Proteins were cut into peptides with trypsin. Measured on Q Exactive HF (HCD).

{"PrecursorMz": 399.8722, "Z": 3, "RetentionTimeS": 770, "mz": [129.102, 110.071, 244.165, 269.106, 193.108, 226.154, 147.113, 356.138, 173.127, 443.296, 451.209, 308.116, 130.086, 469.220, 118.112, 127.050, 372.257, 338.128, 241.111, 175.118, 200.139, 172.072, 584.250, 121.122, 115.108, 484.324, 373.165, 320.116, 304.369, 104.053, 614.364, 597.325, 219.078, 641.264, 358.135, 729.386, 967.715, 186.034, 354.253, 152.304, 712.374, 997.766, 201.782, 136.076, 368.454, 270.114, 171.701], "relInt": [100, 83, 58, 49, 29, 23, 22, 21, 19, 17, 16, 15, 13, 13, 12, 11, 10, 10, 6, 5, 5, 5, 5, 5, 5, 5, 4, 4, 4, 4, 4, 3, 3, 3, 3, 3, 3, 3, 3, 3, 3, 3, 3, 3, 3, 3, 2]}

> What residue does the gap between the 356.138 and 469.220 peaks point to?
Observed 113.082, residue mass 113.084, matched to leucine or isoleucine (L/I).

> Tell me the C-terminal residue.
Lysine, i.e. K.

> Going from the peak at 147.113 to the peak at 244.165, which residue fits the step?
Observed 97.052, residue mass 97.053, matched to proline (P).

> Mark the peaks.
m/z 104.053: M immonium
m/z 110.071: H immonium
m/z 129.102: y1-H2O
m/z 130.086: y1-NH3
m/z 147.113: y1
m/z 172.072: internal GN
m/z 200.139: internal AK
m/z 219.078: internal MS
m/z 226.154: y2-H2O
m/z 241.111: a2
m/z 244.165: y2
m/z 269.106: b2
m/z 338.128: b3-H2O
m/z 356.138: b3
m/z 358.135: internal DGNA
m/z 372.257: y3
m/z 443.296: y4
m/z 451.209: b4-H2O
m/z 469.220: b4
m/z 584.250: b5
m/z 614.364: y6
m/z 641.264: b6
m/z 729.386: y7

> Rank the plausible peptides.
HMSIDGNAKPK (confidence 0.99)

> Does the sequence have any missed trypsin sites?
Zero.

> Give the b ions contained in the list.
b2, b3, b4, b5 and b6.

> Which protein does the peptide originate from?
Uncharacterized protein (PCOR1329_LOCUS72574, A0ABN9X1I9, Prorocentrum cordatum), residues 48 to 58.

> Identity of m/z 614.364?
m/z: 614.364 | Ion: y6 | Description: the last 6 residues (GNAKPK), charge 1+